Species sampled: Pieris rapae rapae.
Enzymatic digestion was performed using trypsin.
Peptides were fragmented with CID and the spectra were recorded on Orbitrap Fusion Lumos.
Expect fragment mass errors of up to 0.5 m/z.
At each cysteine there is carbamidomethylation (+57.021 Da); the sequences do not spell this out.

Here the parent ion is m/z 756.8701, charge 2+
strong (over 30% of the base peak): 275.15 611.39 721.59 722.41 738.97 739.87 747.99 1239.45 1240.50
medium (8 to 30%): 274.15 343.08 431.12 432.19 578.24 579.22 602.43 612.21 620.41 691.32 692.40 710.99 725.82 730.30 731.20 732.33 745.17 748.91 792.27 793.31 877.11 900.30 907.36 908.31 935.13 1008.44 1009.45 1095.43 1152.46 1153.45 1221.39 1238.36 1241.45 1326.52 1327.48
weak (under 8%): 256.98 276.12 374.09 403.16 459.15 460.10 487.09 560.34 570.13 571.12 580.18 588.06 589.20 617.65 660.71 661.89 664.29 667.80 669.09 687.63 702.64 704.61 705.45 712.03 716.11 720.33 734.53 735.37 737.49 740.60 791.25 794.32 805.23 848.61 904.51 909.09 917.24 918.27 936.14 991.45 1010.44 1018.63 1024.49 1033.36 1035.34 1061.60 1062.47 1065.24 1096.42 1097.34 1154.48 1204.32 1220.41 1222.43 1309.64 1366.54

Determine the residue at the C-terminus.
K, lysine.

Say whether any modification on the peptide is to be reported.
No, nothing to report.

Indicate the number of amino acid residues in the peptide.
Number of residues: 15.

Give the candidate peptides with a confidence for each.
  WSSGSTDTLFGVGAK [almost certain, 99%]

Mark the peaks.
275.15 -> y3, 343.08 -> b3-H2O, 374.09 -> y4, 431.12 -> y5, 487.09 -> b5-H2O, 578.24 -> y6, 579.22 -> y6+i, 588.06 -> b6-H2O, 611.39 -> y13-H2O^2, 620.41 -> y13^2, 691.32 -> y7, 692.40 -> y7+i, 747.99 -> prec-H2O^2, 792.27 -> y8, 793.31 -> y8+i, 907.36 -> y9, 908.31 -> y9+i, 917.24 -> b9-H2O, 991.45 -> y10-NH3, 1008.44 -> y10, 1009.45 -> y10+i, 1095.43 -> y11, 1096.42 -> y11+i, 1152.46 -> y12, 1153.45 -> y12+i, 1220.41 -> b12-H2O, 1221.39 -> y13-H2O or b12-NH3, 1238.36 -> b12, 1239.45 -> y13, 1240.50 -> y13+i, 1326.52 -> y14, 1366.54 -> b14

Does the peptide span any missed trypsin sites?
No.

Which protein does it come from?
Voltage-dependent anion-selective channel protein 3 (PIBRA_LOCUS2000, A0A9P0T4I5, Pieris brassicae), residues 256 to 270 (shared; other genes: 1).